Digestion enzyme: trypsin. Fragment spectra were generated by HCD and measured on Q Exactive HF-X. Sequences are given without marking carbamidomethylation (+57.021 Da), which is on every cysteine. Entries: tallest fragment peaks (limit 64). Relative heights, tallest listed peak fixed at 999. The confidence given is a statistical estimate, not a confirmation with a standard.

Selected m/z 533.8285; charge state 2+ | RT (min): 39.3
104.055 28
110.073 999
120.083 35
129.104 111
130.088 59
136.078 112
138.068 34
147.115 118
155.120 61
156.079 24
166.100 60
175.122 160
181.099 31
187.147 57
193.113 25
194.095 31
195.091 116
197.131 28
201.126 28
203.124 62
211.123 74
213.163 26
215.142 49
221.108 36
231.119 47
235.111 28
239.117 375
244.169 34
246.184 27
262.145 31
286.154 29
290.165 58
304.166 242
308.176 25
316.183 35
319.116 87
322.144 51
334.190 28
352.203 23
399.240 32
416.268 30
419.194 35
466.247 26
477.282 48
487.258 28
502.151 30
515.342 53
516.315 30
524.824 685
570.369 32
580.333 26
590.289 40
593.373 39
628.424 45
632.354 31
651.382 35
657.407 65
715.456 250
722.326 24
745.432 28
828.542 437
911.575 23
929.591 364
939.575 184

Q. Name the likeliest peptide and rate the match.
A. HTISLVLQR
Reliability: 99%

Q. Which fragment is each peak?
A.
- 110.07: imm H
- 524.82: p-H2O++
- 828.54: y7
- 239.12: b2
- 929.59: y8
- 715.46: y6
- 175.12: y1
- 211.12: a2
- 187.15: TI-CO internal
- 515.34: y4
- 215.14: TI internal
- 628.42: y5
- 221.11: b2-H2O
- 399.24: y3-NH3
- 416.27: y3
- 286.15: y2-NH3
- 334.19: b3-H2O
- 197.13: TI-H2O internal
- 201.13: IS internal
- 213.16: LV internal
- 911.58: y8-H2O
- 352.20: b3

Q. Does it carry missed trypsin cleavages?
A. No missed cleavages.

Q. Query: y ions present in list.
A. y1, y3, y4, y5, y6, y7 and y8.

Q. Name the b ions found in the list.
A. b2 and b3.